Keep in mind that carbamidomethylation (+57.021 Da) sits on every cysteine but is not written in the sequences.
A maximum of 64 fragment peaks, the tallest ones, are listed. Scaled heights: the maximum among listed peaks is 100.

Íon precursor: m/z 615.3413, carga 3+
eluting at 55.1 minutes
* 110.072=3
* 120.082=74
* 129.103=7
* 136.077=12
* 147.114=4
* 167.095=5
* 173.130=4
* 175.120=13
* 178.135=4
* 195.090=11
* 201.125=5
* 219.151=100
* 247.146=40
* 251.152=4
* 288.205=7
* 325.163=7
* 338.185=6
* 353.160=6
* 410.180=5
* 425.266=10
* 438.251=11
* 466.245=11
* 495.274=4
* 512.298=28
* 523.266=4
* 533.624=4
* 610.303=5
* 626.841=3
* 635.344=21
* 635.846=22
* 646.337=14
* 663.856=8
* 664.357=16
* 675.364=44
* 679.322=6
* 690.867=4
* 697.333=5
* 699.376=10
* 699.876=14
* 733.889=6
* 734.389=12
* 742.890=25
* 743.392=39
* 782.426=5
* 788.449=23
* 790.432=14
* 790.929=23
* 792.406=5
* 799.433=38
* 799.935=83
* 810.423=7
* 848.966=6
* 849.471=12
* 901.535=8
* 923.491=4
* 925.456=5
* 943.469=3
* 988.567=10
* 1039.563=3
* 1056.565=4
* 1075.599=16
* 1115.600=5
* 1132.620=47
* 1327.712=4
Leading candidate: FVLSAGHGSSLLYSHLR
ID confidence: probable, 90%
Lower-ranked matches: nothing close
Molecular formula: C84H130N24O23 | Intensity explained: 75% | Observed mass: 1843.002 Da | Order taken from the database: none
Assignments:
175.120,y1 +R
288.205,y2 +L
425.266,y3 +H
512.298,y4 +S
675.364,y5 +Y
338.185,y5^2+
788.449,y6 +L
901.535,y7 +L
988.567,y8 +S
1075.599,y9 +S
1132.620,y10 +G
635.344,y11^2+ +H
663.856,y12^2+ +G
699.376,y13^2+ +A
742.890,y14^2+ +S
799.433,y15^2+ +L
848.966,y16^2+ +V
247.146,b2 +FV
943.469,b10
1056.565,b11 +L
495.274,y4-NH3
1115.600,y10-NH3
690.867,y13-NH3^2+
733.889,y14-H2O^2+
790.432,y15-H2O^2+
925.456,b10-H2O
219.151,a2
167.095,internal GH-CO
173.130,internal LS-CO
195.090,internal GH
201.125,internal LS
251.152,internal HL
353.160,internal SAGH
110.072,H immonium
120.082,F immonium
136.077,Y immonium
635.846,y11^2+ isotope
699.876,y13^2+ isotope
743.392,y14^2+ isotope
790.929,y15-H2O^2+ isotope

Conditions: The digesting enzyme was trypsin. The instrument in this experiment was Orbitrap Fusion Lumos; ions were fragmented by HCD.